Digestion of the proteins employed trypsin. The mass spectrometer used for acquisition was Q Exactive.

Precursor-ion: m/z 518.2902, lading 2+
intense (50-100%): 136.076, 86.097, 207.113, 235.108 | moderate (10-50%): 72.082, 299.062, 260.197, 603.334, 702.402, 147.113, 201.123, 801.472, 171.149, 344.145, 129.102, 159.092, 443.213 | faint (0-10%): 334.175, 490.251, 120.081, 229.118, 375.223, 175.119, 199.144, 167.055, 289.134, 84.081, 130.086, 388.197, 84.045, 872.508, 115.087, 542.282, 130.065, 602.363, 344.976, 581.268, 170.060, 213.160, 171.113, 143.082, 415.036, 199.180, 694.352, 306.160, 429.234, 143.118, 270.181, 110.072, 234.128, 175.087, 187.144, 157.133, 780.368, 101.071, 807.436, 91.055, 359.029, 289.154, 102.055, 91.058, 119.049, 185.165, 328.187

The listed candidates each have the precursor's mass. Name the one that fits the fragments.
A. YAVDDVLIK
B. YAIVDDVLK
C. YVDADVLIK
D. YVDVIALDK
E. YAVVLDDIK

Candidate E. b and y ion matches: 7 for A, 5 for B, 3 for C, 3 for D and 10 for E.

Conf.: secure
Matched peaks:
| m/z | ion |
|---|---|
| 72.082 | Imm-V |
| 84.081 | Imm-K-NH3 |
| 86.097 | Imm-L/I |
| 129.102 | y1-H2O+ |
| 130.086 | y1-NH3+ |
| 136.076 | Imm-Y |
| 143.118 | AV-CO internal |
| 147.113 | y1+ |
| 171.113 | AV internal |
| 171.149 | VV-CO internal |
| 185.165 | VL-CO internal |
| 199.144 | VV internal |
| 201.123 | LD-CO internal |
| 207.113 | a2+ |
| 213.160 | VL internal |
| 229.118 | LD internal |
| 235.108 | b2+ |
| 260.197 | y2+ |
| 270.181 | AVV internal |
| 328.187 | VLD internal |
| 334.175 | b3+ |
| 344.145 | LDD internal |
| 375.223 | y3+ |
| 443.213 | VLDD internal |
| 490.251 | y4+ |
| 603.334 | y5+ |
| 702.402 | y6+ |
| 801.472 | y7+ |
| 872.508 | y8+ |